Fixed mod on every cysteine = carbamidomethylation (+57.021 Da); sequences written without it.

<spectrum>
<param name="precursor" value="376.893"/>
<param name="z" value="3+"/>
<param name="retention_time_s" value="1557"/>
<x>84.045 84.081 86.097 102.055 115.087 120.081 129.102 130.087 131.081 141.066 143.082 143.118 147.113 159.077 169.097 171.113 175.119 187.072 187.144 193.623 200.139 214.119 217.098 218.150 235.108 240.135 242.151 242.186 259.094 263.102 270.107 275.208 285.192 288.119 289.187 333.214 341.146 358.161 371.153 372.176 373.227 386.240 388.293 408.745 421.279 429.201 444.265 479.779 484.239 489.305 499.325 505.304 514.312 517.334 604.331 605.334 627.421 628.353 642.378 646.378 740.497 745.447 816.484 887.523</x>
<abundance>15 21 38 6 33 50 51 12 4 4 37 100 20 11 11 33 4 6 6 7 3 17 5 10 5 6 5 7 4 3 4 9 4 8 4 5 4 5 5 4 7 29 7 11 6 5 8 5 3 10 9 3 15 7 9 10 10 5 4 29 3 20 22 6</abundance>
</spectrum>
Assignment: none found

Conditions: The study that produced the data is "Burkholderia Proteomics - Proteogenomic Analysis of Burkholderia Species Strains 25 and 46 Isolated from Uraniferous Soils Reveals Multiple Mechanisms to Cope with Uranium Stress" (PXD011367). The sample originates from Burkholderia sp. H5.7(2011). Experimental condition: strain: SRS-46; genome: SAMN08567954; material: cells; treatment: untreated (no uranium); dose: 0 µM uranium; time: 1 day; medium: 4 M medium with 0.04% yeast extract. Enzyme used for proteolysis: trypsin. Instrument: Q Exactive.